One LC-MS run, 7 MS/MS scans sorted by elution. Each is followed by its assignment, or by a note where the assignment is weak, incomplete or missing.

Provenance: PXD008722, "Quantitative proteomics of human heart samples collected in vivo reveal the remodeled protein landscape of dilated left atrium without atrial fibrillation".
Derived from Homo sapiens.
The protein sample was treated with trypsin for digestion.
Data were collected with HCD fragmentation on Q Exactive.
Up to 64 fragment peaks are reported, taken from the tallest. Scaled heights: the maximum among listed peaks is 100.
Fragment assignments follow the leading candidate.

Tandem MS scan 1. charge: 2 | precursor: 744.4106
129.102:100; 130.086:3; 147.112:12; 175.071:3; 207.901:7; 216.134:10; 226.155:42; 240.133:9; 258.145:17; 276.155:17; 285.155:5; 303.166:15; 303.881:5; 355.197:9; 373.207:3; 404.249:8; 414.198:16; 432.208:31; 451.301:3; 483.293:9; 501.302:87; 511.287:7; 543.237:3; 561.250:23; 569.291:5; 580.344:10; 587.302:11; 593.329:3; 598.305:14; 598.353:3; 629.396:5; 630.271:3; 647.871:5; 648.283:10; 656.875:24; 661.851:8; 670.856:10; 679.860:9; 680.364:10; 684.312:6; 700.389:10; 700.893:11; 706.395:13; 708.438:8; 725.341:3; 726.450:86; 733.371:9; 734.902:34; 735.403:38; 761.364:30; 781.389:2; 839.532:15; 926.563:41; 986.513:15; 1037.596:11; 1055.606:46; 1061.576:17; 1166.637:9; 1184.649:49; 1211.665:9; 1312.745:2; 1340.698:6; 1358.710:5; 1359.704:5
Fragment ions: y(1) = 147.11 | y(2) = 276.16 | y(3) = 404.25 | y(4) = 501.30 | y(5) = 629.40 | y(6) = 726.45 | y(7) = 839.53 | y(8) = 926.56 | y(9) = 1055.61 | y(10) = 1184.65 | y(11) = 1312.75 | y(11) 2+ = 656.88 | y(12) 2+ = 700.39 | b(2) = 175.07 | b(3) = 303.17 | b(4) = 432.21 | b(5) = 561.25 | b(6) = 648.28 | b(7) = 761.36 | b(9) = 986.51 | b(11) = 1211.67 | b(12) = 1340.70 | b(12) 2+ = 670.86 | y(1)-H2O = 129.10 | y(1)-NH3 = 130.09 | y(2)-H2O = 258.15 | y(4)-H2O = 483.29 | y(6)-H2O = 708.44 | y(9)-H2O = 1037.60 | y(10)-H2O = 1166.64 | y(11)-H2O 2+ = 647.87 | b(3)-H2O = 285.16 | b(4)-H2O = 414.20 | b(5)-H2O = 543.24 | b(6)-H2O = 630.27 | b(12)-H2O 2+ = 661.85 | a(7) = 733.37 | precursor-H2O 2+ = 734.90 | SK internal = 216.13 | PK internal = 226.16 | PKE internal = 355.20 | PKPK internal = 451.30 | PKPKE internal = 580.34 | y(12) 2+ isotope = 700.89 | precursor-H2O 2+ isotope = 735.40
Proposed sequence: SSKEESLPKPKEK isolated at M+1
Confidence in the match: 0.99

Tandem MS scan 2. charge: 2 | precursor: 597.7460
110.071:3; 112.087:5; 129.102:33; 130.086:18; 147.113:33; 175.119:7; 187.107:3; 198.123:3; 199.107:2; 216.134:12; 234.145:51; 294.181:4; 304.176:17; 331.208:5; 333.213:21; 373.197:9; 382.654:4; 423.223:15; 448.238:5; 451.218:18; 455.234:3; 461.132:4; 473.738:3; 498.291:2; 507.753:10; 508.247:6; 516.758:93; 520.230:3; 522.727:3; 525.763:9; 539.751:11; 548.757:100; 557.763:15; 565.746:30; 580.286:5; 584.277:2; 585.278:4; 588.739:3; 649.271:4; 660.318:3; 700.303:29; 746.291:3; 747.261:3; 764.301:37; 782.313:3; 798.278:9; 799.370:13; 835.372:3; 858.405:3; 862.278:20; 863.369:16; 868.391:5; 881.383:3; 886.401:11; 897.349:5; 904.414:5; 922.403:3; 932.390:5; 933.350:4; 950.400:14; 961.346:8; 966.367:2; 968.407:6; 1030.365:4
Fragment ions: y(1) = 147.11 | y(2) = 234.15 | y(3) = 333.21 | y(4) = 448.24 | b(2) = 304.18 | b(6) = 862.28 | b(7) = 961.35 | y(1)-H2O = 129.10 | y(1)-NH3 = 130.09 | y(2)-H2O = 216.13 | y(6)-CH4SO = 660.32 | b(3)-H3PO4 = 373.20 | b(4)-H3PO4 = 520.23 | b(5)-H3PO4 = 649.27 | b(6)-H3PO4 = 764.30 | b(6)-CH4SO = 798.28 | b(6)-H3PO4 2+ = 382.65 | b(7)-H3PO4 = 863.37 | b(7)-CH4SO = 897.35 | b(8)-H3PO4 = 950.40 | b(8)-H2O = 1030.37 | a(7) = 933.35 | precursor-H3PO4 2+ = 548.76 | precursor-CH4SO 2+ = 565.75 | precursor-H2O 2+ = 588.74 | VS internal = 187.11 | R-NH3 immonium = 112.09
Proposed sequence: RFS(ph)M(ox)EDVSK
Confidence in the match: 0.99

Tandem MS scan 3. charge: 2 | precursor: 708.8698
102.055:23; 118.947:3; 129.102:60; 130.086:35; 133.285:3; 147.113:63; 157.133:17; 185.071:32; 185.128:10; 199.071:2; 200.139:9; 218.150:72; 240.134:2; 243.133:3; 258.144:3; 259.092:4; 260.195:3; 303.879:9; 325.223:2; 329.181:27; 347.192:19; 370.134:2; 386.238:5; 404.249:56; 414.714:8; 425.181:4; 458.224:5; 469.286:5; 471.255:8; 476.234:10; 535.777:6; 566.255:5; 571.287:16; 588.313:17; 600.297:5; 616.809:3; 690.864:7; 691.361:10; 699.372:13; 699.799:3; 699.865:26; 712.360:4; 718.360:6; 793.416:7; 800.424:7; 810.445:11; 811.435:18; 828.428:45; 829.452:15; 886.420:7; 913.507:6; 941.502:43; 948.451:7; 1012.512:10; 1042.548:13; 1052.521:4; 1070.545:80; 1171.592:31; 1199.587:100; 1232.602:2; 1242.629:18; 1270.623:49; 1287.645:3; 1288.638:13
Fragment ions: y(1) = 147.11 | y(2) = 218.15 | y(3) = 347.19 | y(4) = 476.23 | y(6) = 718.36 | y(8) = 948.45 | y(10) = 1232.60 | y(10) 2+ = 616.81 | b(2) = 185.13 | b(4) = 469.29 | b(6) = 699.37 | b(7) 2+ = 414.71 | b(8) = 941.50 | b(8) 2+ = 471.26 | b(9) = 1070.55 | b(9) 2+ = 535.78 | b(10) = 1199.59 | b(10) 2+ = 600.30 | b(11) = 1270.62 | y(1)-H2O = 129.10 | y(1)-NH3 = 130.09 | y(2)-H2O = 200.14 | y(3)-H2O = 329.18 | y(4)-H2O = 458.22 | a(2) = 157.13 | a(8) = 913.51 | a(9) = 1042.55 | a(10) = 1171.59 | a(11) = 1242.63 | precursor-H2O 2+ = 699.87 | EL internal = 243.13 | EE internal = 259.09 | E immonium = 102.06
Proposed sequence: AIQRTEELEEAK
Confidence in the match: 0.99

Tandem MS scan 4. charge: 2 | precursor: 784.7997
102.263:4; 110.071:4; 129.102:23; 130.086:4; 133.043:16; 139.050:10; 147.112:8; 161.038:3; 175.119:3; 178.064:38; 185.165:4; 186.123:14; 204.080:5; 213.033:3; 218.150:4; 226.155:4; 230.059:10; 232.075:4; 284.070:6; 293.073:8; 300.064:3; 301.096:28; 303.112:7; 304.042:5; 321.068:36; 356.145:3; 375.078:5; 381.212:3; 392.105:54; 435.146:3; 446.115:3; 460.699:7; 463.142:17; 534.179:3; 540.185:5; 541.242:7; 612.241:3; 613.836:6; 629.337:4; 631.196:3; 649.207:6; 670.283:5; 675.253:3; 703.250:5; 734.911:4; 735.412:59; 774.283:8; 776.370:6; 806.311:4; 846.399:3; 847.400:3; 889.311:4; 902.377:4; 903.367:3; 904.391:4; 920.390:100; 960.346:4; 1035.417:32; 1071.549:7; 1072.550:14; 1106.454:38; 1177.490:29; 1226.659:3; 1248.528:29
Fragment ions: y(1) = 147.11 | y(2) = 218.15 | y(3) = 381.21 | y(4) = 541.24 | y(5) = 670.28 | y(7) = 920.39 | y(7) 2+ = 460.70 | y(8) = 1035.42 | y(9) = 1106.45 | y(10) = 1177.49 | y(11) = 1248.53 | b(2) = 321.07 | b(3) = 392.11 | b(4) = 463.14 | b(5) = 534.18 | b(6) = 649.21 | y(1)-H2O = 129.10 | y(1)-NH3 = 130.09 | y(7)-H2O = 902.38 | y(7)-NH3 = 903.37 | b(6)-H2O = 631.20 | a(1) = 133.04 | a(2) = 293.07 | a(4) = 435.15 | C(cam)A-CO internal = 204.08 | C(cam)A internal = 232.08 | C(cam)AA internal = 303.11 | P(ox)HEC(cam) internal = 540.19 | P(ox)HEC(cam)Y internal = 703.25 | P(ox)HEC(cam)YA internal = 774.28 | H immonium = 110.07
Proposed sequence: C(cam)C(cam)AAADP(ox)HEC(cam)YAK
Confidence in the match: 0.40
Other possibilities: C(cam)C(cam)AAADPH(ox)EC(cam)YAK [0.30]; something else [0.30]

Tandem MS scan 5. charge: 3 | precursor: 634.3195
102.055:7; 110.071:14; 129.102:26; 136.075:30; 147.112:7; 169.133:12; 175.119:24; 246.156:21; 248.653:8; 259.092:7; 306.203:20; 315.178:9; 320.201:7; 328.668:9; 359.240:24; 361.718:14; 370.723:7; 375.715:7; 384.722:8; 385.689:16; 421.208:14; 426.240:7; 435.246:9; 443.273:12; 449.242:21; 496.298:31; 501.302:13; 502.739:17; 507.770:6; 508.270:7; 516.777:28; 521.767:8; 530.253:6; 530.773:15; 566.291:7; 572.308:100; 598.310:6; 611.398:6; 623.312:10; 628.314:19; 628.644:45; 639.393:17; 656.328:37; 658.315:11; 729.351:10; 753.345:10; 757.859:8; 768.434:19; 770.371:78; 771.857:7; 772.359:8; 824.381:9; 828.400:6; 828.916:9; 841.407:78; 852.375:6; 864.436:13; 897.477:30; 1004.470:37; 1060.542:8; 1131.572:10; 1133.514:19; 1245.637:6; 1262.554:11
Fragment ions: y(1) = 175.12 | y(2) = 246.16 | y(3) = 359.24 | y(4) = 496.30 | y(4) 2+ = 248.65 | y(5) = 656.33 | y(5) 2+ = 328.67 | y(6) = 770.37 | y(6) 2+ = 385.69 | y(7) = 841.41 | y(7) 2+ = 421.21 | y(8) = 1004.47 | y(8) 2+ = 502.74 | y(9) = 1133.51 | y(10) = 1262.55 | b(3) = 315.18 | b(4) = 443.27 | b(6) = 639.39 | b(6) 2+ = 320.20 | b(7) = 768.43 | b(7) 2+ = 384.72 | b(8) = 897.48 | b(8) 2+ = 449.24 | b(9) = 1060.54 | b(9) 2+ = 530.77 | b(10) = 1131.57 | b(10) 2+ = 566.29 | b(11) 2+ = 623.31 | b(13) 2+ = 771.86 | b(14) 2+ = 828.40 | y(6)-NH3 = 753.35 | y(7)-NH3 = 824.38 | b(7)-H2O 2+ = 375.72 | b(9)-H2O 2+ = 521.77 | a(6) = 611.40 | precursor-H2O 3+ = 628.31 | precursor-NH3 3+ = 628.64 | EE internal = 259.09 | E immonium = 102.06 | H immonium = 110.07 | Y immonium = 136.08 | b(13) 2+ isotope = 772.36
Proposed sequence: GTRKPVEEYANC(cam)HLAR
Confidence in the match: 0.99

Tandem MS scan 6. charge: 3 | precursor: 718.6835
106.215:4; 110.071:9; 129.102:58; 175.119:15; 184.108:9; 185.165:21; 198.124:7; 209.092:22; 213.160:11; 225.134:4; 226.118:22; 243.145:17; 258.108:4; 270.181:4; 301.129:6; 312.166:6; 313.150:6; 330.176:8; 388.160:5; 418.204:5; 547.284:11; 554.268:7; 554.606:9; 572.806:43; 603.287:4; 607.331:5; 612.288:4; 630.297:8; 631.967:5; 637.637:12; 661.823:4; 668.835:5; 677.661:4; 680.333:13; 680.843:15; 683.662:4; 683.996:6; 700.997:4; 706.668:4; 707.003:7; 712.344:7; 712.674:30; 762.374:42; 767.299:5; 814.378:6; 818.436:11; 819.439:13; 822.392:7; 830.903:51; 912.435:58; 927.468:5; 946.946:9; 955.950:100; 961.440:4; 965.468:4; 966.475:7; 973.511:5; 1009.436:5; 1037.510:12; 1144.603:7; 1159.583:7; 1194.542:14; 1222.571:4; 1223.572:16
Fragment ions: y(1) = 175.12 | y(3) = 418.20 | y(9) = 1144.60 | y(9) 2+ = 572.81 | y(11) 2+ = 680.84 | y(12) 2+ = 762.37 | y(13) 2+ = 830.90 | y(14) 2+ = 912.44 | y(15) 2+ = 955.95 | y(15) 3+ = 637.64 | y(16) 3+ = 680.33 | b(2) = 243.15 | b(3) = 330.18 | b(5) = 630.30 | b(8) = 1009.44 | b(11) 2+ = 661.82 | y(6)-NH3 = 814.38 | y(7)-NH3 = 927.47 | y(13)-NH3 2+ = 822.39 | y(15)-H2O 2+ = 946.95 | b(2)-H2O = 225.13 | b(2)-NH3 = 226.12 | b(3)-H2O = 312.17 | b(3)-NH3 = 313.15 | b(5)-H2O = 612.29 | precursor-H2O 3+ = 712.34 | precursor-NH3 3+ = 712.67 | YH internal = 301.13 | SYH internal = 388.16 | H immonium = 110.07
Proposed sequence: NKSYHYTDSLLQRENER isolated at M+1
Confidence in the match: 0.99

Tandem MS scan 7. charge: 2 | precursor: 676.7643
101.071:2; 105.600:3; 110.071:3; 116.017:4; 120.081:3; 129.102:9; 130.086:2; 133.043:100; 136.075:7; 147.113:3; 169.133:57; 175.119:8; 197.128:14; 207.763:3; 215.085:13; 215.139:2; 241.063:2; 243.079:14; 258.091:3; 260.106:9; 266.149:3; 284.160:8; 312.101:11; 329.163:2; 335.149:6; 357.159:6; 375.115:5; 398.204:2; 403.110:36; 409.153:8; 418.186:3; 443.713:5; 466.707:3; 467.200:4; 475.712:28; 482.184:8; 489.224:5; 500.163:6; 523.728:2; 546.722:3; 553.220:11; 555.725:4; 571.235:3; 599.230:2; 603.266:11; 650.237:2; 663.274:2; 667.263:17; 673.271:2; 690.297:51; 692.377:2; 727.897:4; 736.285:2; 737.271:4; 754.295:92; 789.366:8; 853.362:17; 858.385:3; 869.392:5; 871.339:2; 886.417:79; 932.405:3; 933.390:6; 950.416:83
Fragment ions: y(1) = 175.12 | y(2) = 335.15 | y(3) = 482.18 | y(4) = 553.22 | y(5) = 667.26 | y(6) = 754.30 | y(7) = 853.36 | y(8) = 950.42 | y(8) 2+ = 475.71 | y(9) 2+ = 555.73 | b(2) = 243.08 | b(3) = 403.11 | b(4) = 500.16 | b(5) = 599.23 | b(8) = 871.34 | y(3)-CH4SO = 418.19 | y(4)-CH4SO = 489.22 | y(5)-CH4SO = 603.27 | y(5)-NH3 = 650.24 | y(6)-CH4SO = 690.30 | y(6)-H2O = 736.29 | y(6)-NH3 = 737.27 | y(7)-CH4SO = 789.37 | y(8)-CH4SO = 886.42 | y(8)-H2O = 932.41 | y(8)-NH3 = 933.39 | y(8)-CH4SO 2+ = 443.71 | y(8)-H2O 2+ = 466.71 | y(8)-NH3 2+ = 467.20 | y(9)-CH4SO 2+ = 523.73 | y(9)-H2O 2+ = 546.72 | a(1) = 116.02 | a(2) = 215.09 | a(3) = 375.12 | a(5) = 571.24 | PV-CO internal = 169.13 | PV internal = 197.13 | C(cam)P internal = 258.09 | VC(cam) internal = 260.11 | PVS-H2O internal = 266.15 | PVS internal = 284.16 | VC(cam)P internal = 357.16 | PVSN internal = 398.20 | C(cam) immonium = 133.04
Proposed sequence: C(pyrocam)VC(cam)PVSNAM(ox)C(cam)R
Confidence in the match: 0.75
Other possibilities: something else [0.25]